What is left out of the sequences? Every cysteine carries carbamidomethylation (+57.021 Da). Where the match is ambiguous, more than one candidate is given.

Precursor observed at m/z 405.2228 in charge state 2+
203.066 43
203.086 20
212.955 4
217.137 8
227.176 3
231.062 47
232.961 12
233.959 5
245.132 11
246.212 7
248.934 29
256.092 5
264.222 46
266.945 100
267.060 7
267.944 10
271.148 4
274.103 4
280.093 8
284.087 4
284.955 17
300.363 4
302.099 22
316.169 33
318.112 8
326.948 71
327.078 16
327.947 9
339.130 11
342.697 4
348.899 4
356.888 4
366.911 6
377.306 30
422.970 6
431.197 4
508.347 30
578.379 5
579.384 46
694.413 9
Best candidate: DDAMLLK(+4.03) (0.99)
Elemental formula: C34H56[2H]4N8O12S
Calculated monoisotopic mass: 808.4302 Da
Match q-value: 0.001
Source protein: 60 kDa heat shock protein, mitochondrial (HSPD1, P10809)
Observed mass: 808.431 Da
Residues whose order the peaks leave open: L6-K7
Annotation:
203.066 43 a_2
203.086 20 n/a
212.955 4 n/a
217.137 8 n/a
227.176 3 n/a
231.062 47 b_2
232.961 12 n/a
233.959 5 n/a
245.132 11 n/a
246.212 7 y_2-H2O
248.934 29 n/a
256.092 5 n/a
264.222 46 y_2
266.945 100 n/a
267.060 7 n/a
267.944 10 n/a
271.148 4 n/a
274.103 4 a_3
280.093 8 n/a
284.087 4 b_3-H2O
284.955 17 n/a
300.363 4 n/a
302.099 22 b_3
316.169 33 AML internal
318.112 8 DAM internal
326.948 71 n/a
327.078 16 n/a
327.947 9 n/a
339.130 11 n/a
342.697 4 n/a
348.899 4 n/a
356.888 4 n/a
366.911 6 n/a
377.306 30 y_3
422.970 6 n/a
431.197 4 DAML internal
508.347 30 y_4
578.379 5 n/a
579.384 46 y_5
694.413 9 y_6

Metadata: Species: Homo sapiens. Sample details: strain: Jurkat (CD22BBz CAR clone) co-incubated with NALM6; material: cells; time: 15 min co-incubation; extract: phosphopeptides (TiO2 and Fe-NTA enrichment); fraction: high pH fraction 6. Protease: trypsin. Instrument: Q Exactive HF-X; fragmentation: HCD.